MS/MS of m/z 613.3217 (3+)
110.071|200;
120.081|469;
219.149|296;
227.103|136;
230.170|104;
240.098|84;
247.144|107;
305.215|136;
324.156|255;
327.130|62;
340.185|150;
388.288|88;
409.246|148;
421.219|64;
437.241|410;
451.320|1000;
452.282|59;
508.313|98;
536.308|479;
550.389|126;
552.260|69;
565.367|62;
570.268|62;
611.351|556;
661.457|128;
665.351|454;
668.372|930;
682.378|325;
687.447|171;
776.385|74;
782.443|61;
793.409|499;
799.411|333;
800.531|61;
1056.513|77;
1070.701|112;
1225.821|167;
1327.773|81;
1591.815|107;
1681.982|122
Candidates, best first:
- VFPPEIVEQMGC[Carbamidomethyl]K[TMTpro]	firm, 99%
Precursor error: -0.3 ppm; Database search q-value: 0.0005; From protein: Vesicle-fusing ATPase (Nsf, Q9QUL6)
Peak labels:
120.081,imm. F
219.149,a2+
227.103,PE internal
247.144,b2+
305.215,intact tag
324.156,PPE internal
340.185,PEI internal
437.241,PPEI internal
451.320,y1+
536.308,PPEIV internal
611.351,y2+
665.351,PPEIVE internal
668.372,y3+
782.443,b7+
799.411,y4+
1056.513,y6+
1591.815,y11+

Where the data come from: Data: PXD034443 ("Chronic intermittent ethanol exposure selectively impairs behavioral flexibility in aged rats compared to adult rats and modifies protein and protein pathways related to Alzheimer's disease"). Taxonomy: Rattus norvegicus. Conditions of this sample: material: hippocampus; time: young adult (8 weeks old at start); tmt mix: ethanol gavage and water gavage rats; fraction: 1. Peptides were generated by digestion with trypsin. MS/MS acquired on Q Exactive HF.